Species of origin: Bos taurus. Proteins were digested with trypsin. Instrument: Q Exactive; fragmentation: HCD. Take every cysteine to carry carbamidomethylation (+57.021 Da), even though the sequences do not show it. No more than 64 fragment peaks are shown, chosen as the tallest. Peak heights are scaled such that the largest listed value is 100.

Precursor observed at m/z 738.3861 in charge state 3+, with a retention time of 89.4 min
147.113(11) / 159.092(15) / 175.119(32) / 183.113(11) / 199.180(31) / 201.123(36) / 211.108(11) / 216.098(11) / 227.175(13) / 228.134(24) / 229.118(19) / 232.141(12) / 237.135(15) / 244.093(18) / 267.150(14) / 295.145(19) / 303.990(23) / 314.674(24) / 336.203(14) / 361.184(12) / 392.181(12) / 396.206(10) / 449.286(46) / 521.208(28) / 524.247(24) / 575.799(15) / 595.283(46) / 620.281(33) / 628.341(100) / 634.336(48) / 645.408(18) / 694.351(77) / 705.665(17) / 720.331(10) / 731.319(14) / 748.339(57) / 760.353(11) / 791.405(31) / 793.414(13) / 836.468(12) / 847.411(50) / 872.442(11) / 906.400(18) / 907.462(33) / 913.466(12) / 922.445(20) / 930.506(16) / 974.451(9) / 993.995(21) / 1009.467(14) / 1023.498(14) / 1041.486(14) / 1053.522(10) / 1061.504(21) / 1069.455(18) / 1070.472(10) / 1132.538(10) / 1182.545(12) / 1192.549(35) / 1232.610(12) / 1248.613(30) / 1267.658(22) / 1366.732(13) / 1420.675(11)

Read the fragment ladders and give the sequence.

A neutral mass of 2212.136 Da follows from the precursor at m/z 738.3861 with charge 3+.

Start at 19.018 (water plus a proton) and follow the y series from the C-terminus:
y1 175.119: +156.101 = R
y2 232.141: +57.022 = G
y3 361.184: +129.043 = E
y4 521.208: +160.024 = C(+57.02)
y5 620.281: +99.073 = V
y6 748.339: +128.058 = Q
y7 847.411: +99.072 = V
y9 1061.504: +214.093 = possibly D + V (order not shown)
y10 1132.538: +71.034 = A
The last y ion falls 1080.61 short of MH+, which corresponds to an unassigned stretch

The b-ion series, read from the N-terminus, with a start of 1.007 (one proton):
b2 227.175: +226.168 = maybe L/I + L/I
b(n) 1267.658: +1040.483 = an unassigned stretch
b(n) 1366.732: +99.074 = V

From b 227.175, y 1132.538 and the neutral mass: 854.44 = an unassigned stretch
From b 1267.658, y 1061.504 and the neutral mass: 115.01 = D

What the steps support is (226.168 Da)(854.44 Da)ADVVQVCEGR; they leave the rest open.

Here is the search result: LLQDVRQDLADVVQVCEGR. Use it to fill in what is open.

226.168 = LL (calculated 226.168)
854.44 = QDVRQDL (calculated 854.425)
Its calculated mass is 2212.127 Da, and the precursor gives 2212.136.

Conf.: very strong, 99%
Fragment assignments:
  175.119 y_1
  199.180 a_2
  227.175 b_2
  232.141 y_2
  361.184 y_3
  521.208 y_4
  620.281 y_5
  634.336 b_11++
  731.319 y_6-NH3
  748.339 y_6
  836.468 b_7-NH3
  847.411 y_7
  872.442 y_15++
  993.995 y_17++
  1061.504 y_9
  1132.538 y_10
  1267.658 b_11
  1366.732 b_12
Likely also present: DLYANTVLSGGTTMYPGIADR, 3+, precursor 739.02. Ions: b_2 229.118, b_3 392.181, y_6 628.341, y_7 791.405, y_8 922.445, y_9 1023.498